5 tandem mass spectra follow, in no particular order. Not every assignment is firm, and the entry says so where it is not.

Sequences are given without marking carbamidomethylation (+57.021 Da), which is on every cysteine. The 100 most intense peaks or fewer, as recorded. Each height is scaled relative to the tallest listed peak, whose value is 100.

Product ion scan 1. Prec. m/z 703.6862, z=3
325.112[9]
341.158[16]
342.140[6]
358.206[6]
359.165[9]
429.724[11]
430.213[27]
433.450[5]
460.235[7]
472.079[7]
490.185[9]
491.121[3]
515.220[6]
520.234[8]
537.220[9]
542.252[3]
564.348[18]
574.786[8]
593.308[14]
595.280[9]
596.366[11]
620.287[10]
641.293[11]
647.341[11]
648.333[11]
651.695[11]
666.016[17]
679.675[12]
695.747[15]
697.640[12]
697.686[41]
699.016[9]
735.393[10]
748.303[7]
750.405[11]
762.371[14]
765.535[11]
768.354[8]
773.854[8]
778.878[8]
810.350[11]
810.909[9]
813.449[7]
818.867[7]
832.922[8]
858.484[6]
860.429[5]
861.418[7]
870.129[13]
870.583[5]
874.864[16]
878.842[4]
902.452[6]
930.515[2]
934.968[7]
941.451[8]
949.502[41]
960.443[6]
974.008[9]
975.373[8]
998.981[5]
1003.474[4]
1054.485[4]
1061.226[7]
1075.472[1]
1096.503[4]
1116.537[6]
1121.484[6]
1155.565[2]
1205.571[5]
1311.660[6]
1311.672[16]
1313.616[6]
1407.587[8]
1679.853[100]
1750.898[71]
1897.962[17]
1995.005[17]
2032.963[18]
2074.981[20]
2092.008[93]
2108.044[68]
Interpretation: NPFAPDRPPETHADYLLR
Conf.: 90%
Other candidates: none
Identified fragments:
b3-H2O: 341.158
b3-NH3: 342.140
b3: 359.165
b4: 430.213
y4: 564.348
y11-H2O^2: 647.341
p-H2O^3: 697.686
y6: 750.405
y16^2: 949.502
b11-NH3: 1205.571
y11: 1311.672
y14: 1679.853
y15: 1750.898
y16: 1897.962
y17: 1995.005

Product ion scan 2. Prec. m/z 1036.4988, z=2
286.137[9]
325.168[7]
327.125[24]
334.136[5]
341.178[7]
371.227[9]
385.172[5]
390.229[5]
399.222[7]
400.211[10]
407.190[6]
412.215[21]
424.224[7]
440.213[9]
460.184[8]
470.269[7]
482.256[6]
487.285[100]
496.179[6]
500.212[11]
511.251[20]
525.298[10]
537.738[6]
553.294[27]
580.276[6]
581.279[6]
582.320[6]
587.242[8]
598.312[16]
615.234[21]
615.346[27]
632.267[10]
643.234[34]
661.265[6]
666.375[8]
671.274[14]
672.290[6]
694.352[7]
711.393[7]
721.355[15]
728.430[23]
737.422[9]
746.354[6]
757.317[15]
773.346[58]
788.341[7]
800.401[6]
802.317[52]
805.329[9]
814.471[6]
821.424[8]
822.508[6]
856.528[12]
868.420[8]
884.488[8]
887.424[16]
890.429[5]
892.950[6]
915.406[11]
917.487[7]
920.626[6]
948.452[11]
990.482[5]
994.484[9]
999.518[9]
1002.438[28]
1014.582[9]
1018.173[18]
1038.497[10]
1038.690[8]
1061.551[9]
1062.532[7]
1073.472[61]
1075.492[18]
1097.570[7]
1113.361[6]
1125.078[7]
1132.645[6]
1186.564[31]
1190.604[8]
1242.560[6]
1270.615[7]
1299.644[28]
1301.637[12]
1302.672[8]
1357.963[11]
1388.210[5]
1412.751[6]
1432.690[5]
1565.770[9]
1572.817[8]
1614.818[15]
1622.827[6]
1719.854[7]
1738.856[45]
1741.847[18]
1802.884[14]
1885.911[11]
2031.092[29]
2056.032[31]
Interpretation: ADFPDNILIASIMCSYNK
Conf.: 99%
Other candidates: none
Identified fragments:
b3: 334.136
y3-NH3: 407.190
y3: 424.224
internal PDNI: 440.213
y4: 511.251
internal PDNIL: 553.294
b6-NH3: 643.234
y5: 671.274
b7: 773.346
y6: 802.317
b8-H2O: 868.420
y7: 915.406
b9: 999.518
y8: 1002.438
y9: 1073.472
y10: 1186.564
y11: 1299.644
y12: 1412.751
y15: 1738.856
y16: 1885.911

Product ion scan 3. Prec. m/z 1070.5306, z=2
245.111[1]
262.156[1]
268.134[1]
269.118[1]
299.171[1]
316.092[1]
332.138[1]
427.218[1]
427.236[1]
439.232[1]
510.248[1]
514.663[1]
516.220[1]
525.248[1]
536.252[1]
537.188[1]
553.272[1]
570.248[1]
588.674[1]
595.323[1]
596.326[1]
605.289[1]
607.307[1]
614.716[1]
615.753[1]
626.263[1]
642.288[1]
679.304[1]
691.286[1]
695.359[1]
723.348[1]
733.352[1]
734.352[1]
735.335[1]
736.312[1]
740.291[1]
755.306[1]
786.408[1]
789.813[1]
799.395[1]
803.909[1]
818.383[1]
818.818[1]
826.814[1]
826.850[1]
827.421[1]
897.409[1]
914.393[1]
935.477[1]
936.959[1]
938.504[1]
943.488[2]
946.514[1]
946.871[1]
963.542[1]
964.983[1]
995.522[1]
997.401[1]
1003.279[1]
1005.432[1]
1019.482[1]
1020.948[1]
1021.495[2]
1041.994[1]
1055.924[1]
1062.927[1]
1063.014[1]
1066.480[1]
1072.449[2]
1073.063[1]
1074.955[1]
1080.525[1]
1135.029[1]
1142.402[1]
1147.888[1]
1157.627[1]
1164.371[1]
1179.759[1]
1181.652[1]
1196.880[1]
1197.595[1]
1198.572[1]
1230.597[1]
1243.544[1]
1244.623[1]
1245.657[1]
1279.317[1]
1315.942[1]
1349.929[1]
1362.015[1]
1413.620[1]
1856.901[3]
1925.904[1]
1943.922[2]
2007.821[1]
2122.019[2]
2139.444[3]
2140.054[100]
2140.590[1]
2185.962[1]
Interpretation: VPSPGNAASDSTLPLQAQSGDK
Conf.: 60%
Other candidates: none
Identified fragments:
y2-NH3: 245.111
y6: 605.289
y7: 733.352
y9: 943.488
b12-H2O: 1066.480
y11: 1157.627
b13: 1197.595
y19: 1856.901
y20-H2O: 1925.904
y20: 1943.922
p: 2140.054

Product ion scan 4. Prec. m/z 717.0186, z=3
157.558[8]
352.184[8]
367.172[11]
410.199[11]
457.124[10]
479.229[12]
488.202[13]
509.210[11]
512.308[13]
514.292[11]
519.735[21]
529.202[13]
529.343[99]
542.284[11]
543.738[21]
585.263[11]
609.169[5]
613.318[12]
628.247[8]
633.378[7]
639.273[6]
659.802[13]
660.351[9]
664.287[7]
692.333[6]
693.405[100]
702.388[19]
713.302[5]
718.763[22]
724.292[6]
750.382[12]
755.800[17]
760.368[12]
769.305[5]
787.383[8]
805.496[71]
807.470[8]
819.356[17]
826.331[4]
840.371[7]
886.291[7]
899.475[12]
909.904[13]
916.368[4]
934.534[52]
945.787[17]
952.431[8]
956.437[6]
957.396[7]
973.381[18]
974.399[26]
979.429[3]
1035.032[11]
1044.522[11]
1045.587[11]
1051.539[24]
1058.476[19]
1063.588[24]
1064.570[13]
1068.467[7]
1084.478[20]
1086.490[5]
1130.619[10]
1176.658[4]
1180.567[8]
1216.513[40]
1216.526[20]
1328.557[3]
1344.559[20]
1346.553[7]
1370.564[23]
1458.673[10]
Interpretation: MEQHWGFGLEELYGLALR
Conf.: 90%
Other candidates: none
Identified fragments:
y5-NH3: 512.308
y5: 529.343
b9^2: 543.738
b11-NH3^2: 664.287
b6: 769.305
y7: 805.496
b7: 916.368
y8: 934.534
b8: 973.381
y9-H2O: 1045.587
a9: 1058.476
y9: 1063.588
b9-H2O: 1068.467
b9: 1086.490
y10: 1176.658
b11: 1344.559

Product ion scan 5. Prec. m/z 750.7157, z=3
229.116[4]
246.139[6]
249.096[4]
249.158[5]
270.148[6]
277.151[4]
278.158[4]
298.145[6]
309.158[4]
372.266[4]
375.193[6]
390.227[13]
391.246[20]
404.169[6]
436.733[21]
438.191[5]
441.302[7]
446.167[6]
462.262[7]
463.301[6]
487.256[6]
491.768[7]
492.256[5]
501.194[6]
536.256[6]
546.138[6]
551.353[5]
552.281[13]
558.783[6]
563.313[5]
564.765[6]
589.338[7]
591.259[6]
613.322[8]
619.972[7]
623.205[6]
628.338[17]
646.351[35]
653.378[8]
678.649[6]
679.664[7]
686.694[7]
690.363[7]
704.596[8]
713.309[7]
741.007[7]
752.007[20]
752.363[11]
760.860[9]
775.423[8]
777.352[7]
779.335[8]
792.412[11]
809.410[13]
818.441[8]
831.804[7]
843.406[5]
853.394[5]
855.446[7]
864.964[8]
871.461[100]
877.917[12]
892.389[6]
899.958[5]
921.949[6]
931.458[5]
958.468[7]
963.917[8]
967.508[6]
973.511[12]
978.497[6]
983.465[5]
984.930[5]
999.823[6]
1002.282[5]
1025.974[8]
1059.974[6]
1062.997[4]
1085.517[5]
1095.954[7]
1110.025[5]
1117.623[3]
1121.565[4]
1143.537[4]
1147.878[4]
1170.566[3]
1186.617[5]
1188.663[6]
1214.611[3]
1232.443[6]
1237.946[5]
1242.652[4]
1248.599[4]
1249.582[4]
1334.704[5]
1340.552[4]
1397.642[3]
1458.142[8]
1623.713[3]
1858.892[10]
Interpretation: LYLAGELELEM[+15.9949]TPQGTLAER
Conf.: 90%
Other candidates: none
Identified fragments:
a2: 249.158
b2: 277.151
y3: 375.193
y5: 589.338
y6-H2O: 628.338
y6: 646.351
y8: 871.461
y17-H2O^2: 921.949
y18-H2O^2: 978.497
y11: 1248.599
b17-NH3: 1858.892

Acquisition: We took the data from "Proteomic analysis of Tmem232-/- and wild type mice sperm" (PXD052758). Sample from Mus musculus. Proteolytic enzyme: trypsin. The experiment used timsTOF Pro as its mass spectrometer. Multiply charged fragments may be listed at their singly charged m/z, since the data were charge-deconvoluted.